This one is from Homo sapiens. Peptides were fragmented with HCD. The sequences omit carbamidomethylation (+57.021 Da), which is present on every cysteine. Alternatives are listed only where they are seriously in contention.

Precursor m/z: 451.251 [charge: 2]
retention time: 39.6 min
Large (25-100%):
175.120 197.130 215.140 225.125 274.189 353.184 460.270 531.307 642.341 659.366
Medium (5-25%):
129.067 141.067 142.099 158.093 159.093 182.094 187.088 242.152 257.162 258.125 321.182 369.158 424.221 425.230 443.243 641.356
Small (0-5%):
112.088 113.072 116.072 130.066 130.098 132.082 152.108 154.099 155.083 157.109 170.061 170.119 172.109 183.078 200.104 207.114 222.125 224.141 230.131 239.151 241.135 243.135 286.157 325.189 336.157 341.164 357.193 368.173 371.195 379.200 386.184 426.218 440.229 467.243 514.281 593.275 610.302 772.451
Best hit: ELQAWVR (confidence 70%); alternatively EIQAWVR (confidence 30%)
Assignments, assuming the first:
| m/z | ion |
|---|---|
| 531.31 | y(4) |
| 460.27 | y(3) |
| 353.18 | b(3)-H2O |
| 175.12 | y(1) |
| 274.19 | y(2) |
| 659.37 | y(5) |
| 215.14 | a(2) |
| 642.34 | y(5)-NH3 |
| 225.13 | b(2)-H2O |
| 257.16 | y(2)-NH3 |
| 159.09 | immonium W |
| 258.13 | int(AW) |
| 424.22 | b(4)-H2O |
| 242.15 | int(LQ) |
| 443.24 | y(3)-NH3 |
| 158.09 | y(1)-NH3 |
| 514.28 | y(4)-NH3 |
| 286.16 | int(WV) |
| 386.18 | int(QAW) |
| 610.30 | b(5)-H2O |
| 200.10 | int(QA) |
| 243.14 | b(2) |
| 230.13 | int(AW-CO) |
| 157.11 | y(1)-H2O |
| 357.19 | int(AWV) |
| 112.09 | immonium R-NH3 |
| 172.11 | int(QA-CO) |
| 371.20 | b(3) |
| 772.45 | y(6) |